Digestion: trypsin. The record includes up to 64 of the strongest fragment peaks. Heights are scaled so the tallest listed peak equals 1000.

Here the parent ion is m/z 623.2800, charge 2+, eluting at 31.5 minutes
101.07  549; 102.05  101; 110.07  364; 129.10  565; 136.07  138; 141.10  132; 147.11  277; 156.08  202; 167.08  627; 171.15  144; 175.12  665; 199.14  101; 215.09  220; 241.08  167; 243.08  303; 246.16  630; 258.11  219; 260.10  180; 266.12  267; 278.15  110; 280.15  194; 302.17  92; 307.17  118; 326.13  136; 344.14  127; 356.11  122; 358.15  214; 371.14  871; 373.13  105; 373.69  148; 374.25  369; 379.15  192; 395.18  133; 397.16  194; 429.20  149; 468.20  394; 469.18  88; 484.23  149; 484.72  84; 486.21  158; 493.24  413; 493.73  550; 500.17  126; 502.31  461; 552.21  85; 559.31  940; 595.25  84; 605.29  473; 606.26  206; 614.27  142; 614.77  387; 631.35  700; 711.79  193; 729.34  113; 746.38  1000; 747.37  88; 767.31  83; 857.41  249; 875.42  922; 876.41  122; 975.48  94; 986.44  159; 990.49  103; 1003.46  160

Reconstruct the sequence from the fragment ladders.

Precursor neutral mass is 1244.545 Da (m/z 623.2800, charge state 2+).

y fragments, read from the C-terminus, starting with one water and one proton (19.018):
y1 175.12: +156.10 = R
y2 246.16: +71.04 = A
y3 374.25: +128.09 = K
y4 502.31: +128.06 = Q
y5 631.35: +129.04 = E
y6 746.38: +115.03 = D
y7 875.42: +129.04 = E
The gap from the last y ion to the whole peptide (MH+) is 370.13, which corresponds to a gap, not read here

We read the b series from the N-terminus, starting from a proton (1.007):
b(n) 243.08: +242.07 = a gap, not read here
b(n) 371.14: +128.06 = Q
b(n) 500.17: +129.03 = E

From these steps alone: [242.07]QEDEQKAR.

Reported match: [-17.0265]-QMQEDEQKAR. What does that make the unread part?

Gap 242.07 -> [-17.0265]-QM (242.073)
Its calculated mass is 1244.546 Da, and the precursor gives 1244.545.

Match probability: 0.99
Ions assigned: imm Q at 101.07; imm E at 102.05; y1 at 175.12; a2 at 215.09; b2 at 243.08; y2 at 246.16; int(QE) at 258.11; y5-H2O++ at 307.17; b3 at 371.14; y6++ at 373.69; y3 at 374.25; y7-H2O++ at 429.20; y8-H2O++ at 493.24; y8-NH3++ at 493.73; b4 at 500.17; y4 at 502.31; p-H2O++ at 614.27; p-NH3++ at 614.77; y5 at 631.35; y6-NH3 at 729.34; y6 at 746.38; y7-H2O at 857.41; y7 at 875.42